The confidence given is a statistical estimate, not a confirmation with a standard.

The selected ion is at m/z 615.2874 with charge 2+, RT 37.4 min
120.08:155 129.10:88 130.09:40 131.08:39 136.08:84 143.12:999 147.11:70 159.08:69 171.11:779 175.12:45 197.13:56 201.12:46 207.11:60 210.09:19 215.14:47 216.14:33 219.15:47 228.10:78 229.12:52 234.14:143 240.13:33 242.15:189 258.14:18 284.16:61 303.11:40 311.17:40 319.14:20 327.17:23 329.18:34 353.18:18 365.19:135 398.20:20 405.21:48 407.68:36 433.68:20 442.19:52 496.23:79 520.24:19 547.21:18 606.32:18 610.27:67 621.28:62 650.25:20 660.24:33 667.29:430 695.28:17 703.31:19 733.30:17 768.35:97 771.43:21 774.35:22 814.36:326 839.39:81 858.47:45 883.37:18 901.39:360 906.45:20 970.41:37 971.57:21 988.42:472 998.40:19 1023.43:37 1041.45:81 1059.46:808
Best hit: AVASSFGNMMSK
Confidence: 0.99
Monoisotopic mass: 1228.5580 Da
Explained intensity: 82%
Cleavages seen: 10 of 11
Stretches of unproven order: A1-V2
Identified fragments:
120.08 155 imm. F
129.10 88 y1-H2O
130.09 40 y1-NH3
131.08 39 internal AS-CO
136.08 84 ?
143.12 999 a2
147.11 70 y1
159.08 69 internal AS
171.11 779 b2
175.12 45 ?
197.13 56 ?
201.12 46 ?
207.11 60 ?
210.09 19 ?
215.14 47 ?
216.14 33 y2-H2O
219.15 47 ?
228.10 78 ?
229.12 52 ?
234.14 143 y2
240.13 33 internal VAS-H2O
242.15 189 b3
258.14 18 internal VAS
284.16 61 ?
303.11 40 internal GNM
311.17 40 b4-H2O
319.14 20 internal FGN
327.17 23 ?
329.18 34 b4
353.18 18 ?
365.19 135 y3
398.20 20 b5-H2O
405.21 48 ?
407.68 36 y7++
433.68 20 ?
442.19 52 y8-H2O++
496.23 79 y4
520.24 19 ?
547.21 18 ?
606.32 18 ?
610.27 67 y5
621.28 62 ?
650.25 20 ?
660.24 33 ?
667.29 430 y6
695.28 17 ?
703.31 19 ?
733.30 17 ?
768.35 97 ?
771.43 21 ?
774.35 22 ?
814.36 326 y7
839.39 81 ?
858.47 45 ?
883.37 18 y8-H2O
901.39 360 y8
906.45 20 ?
970.41 37 y9-H2O
971.57 21 ?
988.42 472 y9
998.40 19 ?
1023.43 37 ?
1041.45 81 y10-H2O
1059.46 808 y10

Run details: The sample was obtained from Homo sapiens. Fragmented by HCD.